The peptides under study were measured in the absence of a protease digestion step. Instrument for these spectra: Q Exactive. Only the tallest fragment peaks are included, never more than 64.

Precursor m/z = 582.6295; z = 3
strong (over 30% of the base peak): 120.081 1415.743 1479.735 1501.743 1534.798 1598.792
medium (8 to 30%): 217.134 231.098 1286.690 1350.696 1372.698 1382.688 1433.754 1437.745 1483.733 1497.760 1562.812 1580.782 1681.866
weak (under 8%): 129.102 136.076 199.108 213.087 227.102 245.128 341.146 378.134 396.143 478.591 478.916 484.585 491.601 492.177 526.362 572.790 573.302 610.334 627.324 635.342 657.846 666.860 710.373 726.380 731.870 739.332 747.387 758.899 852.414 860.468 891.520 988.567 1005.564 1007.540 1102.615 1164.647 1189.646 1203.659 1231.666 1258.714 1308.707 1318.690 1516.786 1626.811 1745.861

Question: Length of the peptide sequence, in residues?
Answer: Residue count: 14.

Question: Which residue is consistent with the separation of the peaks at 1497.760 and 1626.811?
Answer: gap=129.051; residue=glutamate (E); residue mass=129.043

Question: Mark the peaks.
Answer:
- imm. F, 120.081
- int(PE-28), 199.108
- a2, 217.134
- int(PE), 227.102
- y2-18, 231.098
- b2, 245.128
- int(PEN), 341.146
- y3-18, 378.134
- y3, 396.143
- int(NTM[Oxidation]E), 492.177
- int(PENLR), 610.334
- b11-18^2, 666.860
- y6, 739.332
- int(PENLRH), 747.387
- y7, 852.414
- b8, 1007.540
- b10-18, 1231.666
- y11-64, 1308.707
- y11, 1372.698
- y12-64, 1437.745
- y12-18, 1483.733
- b12, 1497.760
- y12, 1501.743
- y13-64, 1534.798
- b13-64, 1562.812
- y13-18, 1580.782
- y13, 1598.792
- b13, 1626.811
- precursor, 1745.861

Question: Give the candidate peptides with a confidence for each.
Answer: FPENLRHLKNTM[Oxidation]ET (near certain)

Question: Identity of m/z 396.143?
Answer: mz=396.143; ion=y3; description=the last 3 residues (MET), charge 1+

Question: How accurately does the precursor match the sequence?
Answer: The theoretical m/z is 582.6262, which gives an error of +5.7 ppm.